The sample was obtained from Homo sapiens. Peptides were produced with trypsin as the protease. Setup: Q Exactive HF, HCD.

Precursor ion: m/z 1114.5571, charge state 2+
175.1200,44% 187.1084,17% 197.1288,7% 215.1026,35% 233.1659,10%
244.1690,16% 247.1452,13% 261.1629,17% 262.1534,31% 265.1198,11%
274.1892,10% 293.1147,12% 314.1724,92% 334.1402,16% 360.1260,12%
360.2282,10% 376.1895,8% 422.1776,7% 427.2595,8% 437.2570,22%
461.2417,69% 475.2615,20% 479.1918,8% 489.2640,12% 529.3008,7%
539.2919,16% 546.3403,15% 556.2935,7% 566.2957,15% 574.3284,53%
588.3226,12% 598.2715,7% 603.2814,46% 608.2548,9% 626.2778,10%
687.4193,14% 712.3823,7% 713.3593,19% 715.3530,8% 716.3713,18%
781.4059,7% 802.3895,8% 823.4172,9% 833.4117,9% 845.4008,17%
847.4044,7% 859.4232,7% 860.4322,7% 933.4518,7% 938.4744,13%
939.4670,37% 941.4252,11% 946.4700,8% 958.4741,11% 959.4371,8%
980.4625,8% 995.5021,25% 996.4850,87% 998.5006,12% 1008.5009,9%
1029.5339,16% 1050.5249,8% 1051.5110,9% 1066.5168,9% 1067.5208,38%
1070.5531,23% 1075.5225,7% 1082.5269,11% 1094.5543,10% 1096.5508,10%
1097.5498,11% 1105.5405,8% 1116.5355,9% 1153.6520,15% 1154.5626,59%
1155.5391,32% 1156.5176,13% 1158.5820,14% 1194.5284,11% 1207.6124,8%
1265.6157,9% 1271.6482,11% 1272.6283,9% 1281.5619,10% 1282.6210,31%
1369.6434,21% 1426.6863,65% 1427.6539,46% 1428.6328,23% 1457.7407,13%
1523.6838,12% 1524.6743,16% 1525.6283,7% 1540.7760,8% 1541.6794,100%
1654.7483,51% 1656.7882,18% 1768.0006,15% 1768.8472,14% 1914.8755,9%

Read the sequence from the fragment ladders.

The precursor at m/z 1114.5571 with charge 2+ has a neutral mass of 2227.100 Da.

y ladder, starting at 19.018 for water plus a proton, read from the C-terminus:
y1 175.1200: +156.1022 = R
y2 274.1892: +99.0692 = V
y3 437.2570: +163.0678 = Y
y4 566.2957: +129.0387 = a mass that would fit E
y5 713.3593: +147.0636 = F
y7 939.4670: +226.1077 = a gap, perhaps E + P
y8 996.4850: +57.0180 = G
y9 1067.5208: +71.0358 = A
y10 1154.5626: +87.0418 = S
y11 1282.6210: +128.0584 = Q
y12 1369.6434: +87.0224 = S
y14 1541.6794: +172.0360 = a gap, perhaps D + G
y15 1654.7483: +113.0689 = L/I
Gap between the last y ion and the whole peptide (MH+): 573.36 = a gap (residues unknown)

b ions, from the N-terminus, starting at a proton (1.007):
b2 215.1026: +214.0953 = a gap, perhaps D + V
b3 314.1724: +99.0698 = V
b4 461.2417: +147.0693 = F
b5 574.3284: +113.0867 = L/I
b6 687.4193: +113.0909 = L/I

So far the sequence reads [214.0953]VFLL[172.0360]SQSAG[226.1077]F[129.0387]YVR, with masses in place of the unread parts. Any L could be I.

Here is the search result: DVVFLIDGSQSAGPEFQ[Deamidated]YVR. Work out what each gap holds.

The gap of 214.0953 is DV, calculated 214.095.
The gap of 172.0360 is DG, calculated 172.048.
The gap of 226.1077 is PE, calculated 226.095.
The gap of 129.0387 is Q[Deamidated], calculated 129.043.
Peptide mass: 2227.080 Da (calculated).

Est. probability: 99%
Assigned peaks: {"y_1": 175.12, "y_2": 274.19, "y_3": 437.26, "y_4": 566.30, "y_5": 713.36, "y_7": 939.47, "y_8": 996.49, "y_9": 1067.52, "y_10": 1154.56, "y_11": 1282.62, "y_12": 1369.64, "y_13": 1426.69, "y_14": 1541.68, "y_15": 1654.75, "b_2": 215.10, "b_3": 314.17, "b_4": 461.24, "b_5": 574.33, "b_6": 687.42, "b_9": 946.47, "y_14-18": 1523.68, "y_14-17": 1524.67, "y_18-18^2+": 998.50, "b_13-18": 1271.65, "b_13-17": 1272.63, "a_2": 187.11, "precursor-18^2+": 1105.54, "internal-FL-28": 233.17, "internal-VF": 247.15, "internal-FL": 261.16, "internal-Q[Deamidated]Y-28": 265.12, "internal-Q[Deamidated]Y": 293.11, "internal-VFL": 360.23}